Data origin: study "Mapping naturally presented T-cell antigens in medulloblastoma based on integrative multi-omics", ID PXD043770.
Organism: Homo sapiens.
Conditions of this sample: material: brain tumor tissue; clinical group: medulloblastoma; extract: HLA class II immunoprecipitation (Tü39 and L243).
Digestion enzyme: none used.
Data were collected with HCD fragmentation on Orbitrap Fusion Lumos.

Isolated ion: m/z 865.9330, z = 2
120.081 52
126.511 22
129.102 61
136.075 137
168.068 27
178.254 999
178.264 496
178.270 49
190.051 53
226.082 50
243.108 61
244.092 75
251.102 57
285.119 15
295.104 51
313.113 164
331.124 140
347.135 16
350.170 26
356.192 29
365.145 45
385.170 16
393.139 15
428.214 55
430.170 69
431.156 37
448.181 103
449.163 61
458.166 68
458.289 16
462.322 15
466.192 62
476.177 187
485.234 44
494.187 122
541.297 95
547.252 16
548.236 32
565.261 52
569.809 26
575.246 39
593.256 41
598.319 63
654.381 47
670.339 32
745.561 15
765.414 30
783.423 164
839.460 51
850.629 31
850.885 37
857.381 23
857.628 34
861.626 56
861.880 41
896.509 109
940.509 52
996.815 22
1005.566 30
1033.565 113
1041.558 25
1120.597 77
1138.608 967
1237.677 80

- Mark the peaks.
  1138.608 [y11]; 476.177 [b4-H2O]; 313.113 [b3-H2O]; 331.124 [b3]; 136.075 [imm. Y]; 494.187 [b4]; 541.297 [internal PTTGAI]; 1237.677 [y12]; 1120.597 [y11-H2O]; 244.092 [b2]; 598.319 [y5]; 466.192 [a4]; 243.108 [y2]; 251.102 [internal SY]; 428.214 [internal PTTGA]; 565.261 [a5]; 940.509 [y9]; 839.460 [y8]; 226.082 [b2-H2O]; 365.145 [internal NSY]; 485.234 [y4]; 593.256 [b5]; 575.246 [b5-H2O]; 356.192 [y3]; 569.809 [y11++]; 350.170 [internal SYV]; 1041.558 [y10]; 347.135 [internal NSY-H2O]

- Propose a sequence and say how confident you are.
  ENSYVPTTGAIIEIHS, probability 0.99

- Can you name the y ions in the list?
  y2, y3, y4, y5, y8, y9, y10, y11 and y12.

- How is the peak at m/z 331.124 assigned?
  m/z 331.124, ion b3, the first 3 residues (ENS), charge 1+.

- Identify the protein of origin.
  Seipin (BSCL2, Q96G97), residues 189 to 204.

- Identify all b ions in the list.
  b2, b3, b4 and b5.